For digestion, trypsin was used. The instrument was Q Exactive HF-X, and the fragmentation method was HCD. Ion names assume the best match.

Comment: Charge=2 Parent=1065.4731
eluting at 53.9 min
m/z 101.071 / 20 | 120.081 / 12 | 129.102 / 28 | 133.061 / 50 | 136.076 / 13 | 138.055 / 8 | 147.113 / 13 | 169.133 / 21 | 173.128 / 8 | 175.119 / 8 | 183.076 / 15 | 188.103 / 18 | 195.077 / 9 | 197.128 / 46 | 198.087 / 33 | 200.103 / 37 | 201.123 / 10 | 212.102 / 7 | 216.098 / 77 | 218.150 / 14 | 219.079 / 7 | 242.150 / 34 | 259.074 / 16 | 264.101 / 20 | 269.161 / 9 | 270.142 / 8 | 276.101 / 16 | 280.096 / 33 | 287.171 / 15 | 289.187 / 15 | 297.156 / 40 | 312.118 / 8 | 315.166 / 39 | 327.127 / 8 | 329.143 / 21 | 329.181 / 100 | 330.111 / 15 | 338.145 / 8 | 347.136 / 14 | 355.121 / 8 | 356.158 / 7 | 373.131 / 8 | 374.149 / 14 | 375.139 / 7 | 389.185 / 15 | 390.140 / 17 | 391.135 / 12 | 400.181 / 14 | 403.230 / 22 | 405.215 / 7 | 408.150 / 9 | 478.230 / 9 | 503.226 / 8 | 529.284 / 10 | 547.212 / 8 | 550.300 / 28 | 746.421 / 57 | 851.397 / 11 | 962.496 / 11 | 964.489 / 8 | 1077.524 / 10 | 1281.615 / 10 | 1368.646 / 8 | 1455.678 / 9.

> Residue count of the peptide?
20 residues long.

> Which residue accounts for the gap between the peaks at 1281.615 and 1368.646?
A residue mass of 87.032, that of serine (S), matches the observed gap of 87.031.

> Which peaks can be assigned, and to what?
101.071  Q immonium
120.081  F immonium
129.102  y1-18
147.113  y1
183.076  b2-17
200.103  b2
201.123  y2-17
218.150  y2
289.187  y3
312.118  b3-17
329.143  b3
347.136  internal AM[+15.9949]Q
400.181  b4
403.230  y4
550.300  y5
746.421  y7
962.496  y9
1077.524  y10
1281.615  y12
1368.646  y13
1455.678  y14

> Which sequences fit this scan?
AQEAM[+15.9949]QSSGFDSEPVFNAAK 0.99

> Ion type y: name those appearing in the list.
y1, y2, y3, y4, y5, y7, y9, y10, y12, y13 and y14.

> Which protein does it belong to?
Calcium sensing receptor, chloroplastic (CAS, Q9FN48), residues 135 to 154; number of other genes with the same peptide: 2.

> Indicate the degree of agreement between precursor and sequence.
The m/z should be 1065.4759 in theory, so the error is -2.6 ppm.

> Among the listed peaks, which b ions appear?
b2, b3 and b4.